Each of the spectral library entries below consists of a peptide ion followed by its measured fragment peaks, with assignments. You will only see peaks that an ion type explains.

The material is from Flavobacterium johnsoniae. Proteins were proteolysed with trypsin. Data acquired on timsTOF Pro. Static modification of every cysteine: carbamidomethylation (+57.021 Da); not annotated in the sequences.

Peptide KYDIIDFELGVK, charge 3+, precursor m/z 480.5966
246.180 9 y2
263.100 26 int(DF)
303.200 20 y3
407.194 21 b3
416.284 67 y4
447.224 6 int(FELG)
502.267 7 b4-H2O
520.275 55 b4
527.310 5 y5-H2O
545.325 11 y5
633.359 11 b5
692.400 50 y6
748.391 35 b6
807.422 100 y7
895.455 10 b7
902.501 6 y8-H2O
Confidence: 99%